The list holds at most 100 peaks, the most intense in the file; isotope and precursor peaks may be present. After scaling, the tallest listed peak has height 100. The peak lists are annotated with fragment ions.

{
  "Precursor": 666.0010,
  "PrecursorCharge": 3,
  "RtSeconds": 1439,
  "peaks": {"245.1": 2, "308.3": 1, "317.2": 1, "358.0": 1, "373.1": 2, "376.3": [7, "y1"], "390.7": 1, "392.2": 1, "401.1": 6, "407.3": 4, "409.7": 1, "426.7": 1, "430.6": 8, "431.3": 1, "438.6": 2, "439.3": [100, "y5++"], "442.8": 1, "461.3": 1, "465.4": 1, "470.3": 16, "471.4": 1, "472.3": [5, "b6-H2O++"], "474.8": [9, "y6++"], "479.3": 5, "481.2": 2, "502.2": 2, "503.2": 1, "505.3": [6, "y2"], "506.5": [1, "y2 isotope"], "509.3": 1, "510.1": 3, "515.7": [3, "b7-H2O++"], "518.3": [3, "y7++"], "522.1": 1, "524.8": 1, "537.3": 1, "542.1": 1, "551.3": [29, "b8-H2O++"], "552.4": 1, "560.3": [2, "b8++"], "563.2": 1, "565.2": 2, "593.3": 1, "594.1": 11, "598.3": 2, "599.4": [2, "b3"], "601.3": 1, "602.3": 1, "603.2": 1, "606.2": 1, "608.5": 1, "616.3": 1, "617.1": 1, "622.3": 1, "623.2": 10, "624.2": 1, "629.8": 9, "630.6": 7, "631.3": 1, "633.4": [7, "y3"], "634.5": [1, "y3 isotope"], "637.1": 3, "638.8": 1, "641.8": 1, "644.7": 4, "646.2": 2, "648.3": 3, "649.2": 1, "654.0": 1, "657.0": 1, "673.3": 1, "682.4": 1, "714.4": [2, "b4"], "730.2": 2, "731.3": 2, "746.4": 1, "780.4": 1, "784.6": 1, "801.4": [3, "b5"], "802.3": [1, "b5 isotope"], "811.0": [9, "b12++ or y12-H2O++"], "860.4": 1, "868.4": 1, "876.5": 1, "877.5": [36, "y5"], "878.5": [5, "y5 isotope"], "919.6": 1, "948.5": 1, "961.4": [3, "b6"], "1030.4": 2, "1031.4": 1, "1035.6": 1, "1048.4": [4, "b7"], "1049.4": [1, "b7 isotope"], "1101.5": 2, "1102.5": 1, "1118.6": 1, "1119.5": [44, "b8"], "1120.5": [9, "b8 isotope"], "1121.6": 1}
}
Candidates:
- (+229.16)-QLQDSC(+57.02)SAPM(+15.99)QEK(+229.16)	99%
PTMs: a TMT 6/10/11-plex tag on the N-terminus, carbamidomethylation on C6, oxidation on M10 and a TMT 6/10/11-plex tag on K13 | Formula: C76[13C]8H140N20[15N]2O29S2 | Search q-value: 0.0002 | From protein: Protein cramped-like (CRAMP1, Q96RY5) | Residues: 381-393

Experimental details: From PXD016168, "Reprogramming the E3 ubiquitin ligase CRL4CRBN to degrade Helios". Sample source (organism): Homo sapiens. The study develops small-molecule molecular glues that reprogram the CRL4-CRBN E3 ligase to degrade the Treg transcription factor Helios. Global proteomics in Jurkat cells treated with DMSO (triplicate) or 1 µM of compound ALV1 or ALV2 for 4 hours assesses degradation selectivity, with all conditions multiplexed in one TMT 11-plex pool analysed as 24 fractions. Conditions of this sample: run type: fraction series; strain: Jurkat; material: cells; health: T-cell acute lymphoblastic leukemia cell line; time: 4 hours; tmt channels: vehicle (DMSO) x3, ALV1 1 µM, ALV2 1 µM; fraction: 5. Proteolysis: trypsin. Tandem mass spectra were obtained on Orbitrap Fusion Lumos by means of CID fragmentation. Fragment tolerance: 0.5 m/z.